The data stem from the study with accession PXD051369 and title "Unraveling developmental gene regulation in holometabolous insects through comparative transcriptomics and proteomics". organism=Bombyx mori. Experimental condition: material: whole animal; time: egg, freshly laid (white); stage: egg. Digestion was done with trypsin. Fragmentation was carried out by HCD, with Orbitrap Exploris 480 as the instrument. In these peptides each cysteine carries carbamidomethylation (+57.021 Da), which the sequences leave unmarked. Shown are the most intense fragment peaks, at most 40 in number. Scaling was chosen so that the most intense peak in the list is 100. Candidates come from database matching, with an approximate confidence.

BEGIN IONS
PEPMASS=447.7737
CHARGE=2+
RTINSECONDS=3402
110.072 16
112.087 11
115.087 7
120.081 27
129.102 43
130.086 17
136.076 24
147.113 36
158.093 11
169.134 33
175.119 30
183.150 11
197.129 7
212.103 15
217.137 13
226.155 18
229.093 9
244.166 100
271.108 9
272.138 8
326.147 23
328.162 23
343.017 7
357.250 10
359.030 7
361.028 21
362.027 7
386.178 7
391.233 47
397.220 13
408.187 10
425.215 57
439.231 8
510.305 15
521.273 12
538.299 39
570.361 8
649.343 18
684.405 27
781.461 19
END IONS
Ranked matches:
- LPNNVIPK - confident, 99%
Modified residues: none | Elemental formula: C41H71N11O11 | Precursor mass error: -0.7 ppm | Bond coverage: 7 of 7 | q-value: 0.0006 | Measured neutral mass: 893.533 Da
Fragment matches: y(2) (244.166) | internal PNNV (425.215) | y(7) 2+ (391.233) | y(1)-H2O (129.102) | b(5) (538.299) | y(1) (147.113) | y(6) (684.405) | internal NNV (328.162) | internal PNN (326.147) | y(7) (781.461) | y(2)-H2O (226.155) | y(1)-NH3 (130.086) | internal PN (212.103) | a(5) (510.305) | b(5)-NH3 (521.273) | a(2) (183.150) | y(3) (357.250) | internal NN (229.093) | b(4) (439.231) | y(5) (570.361)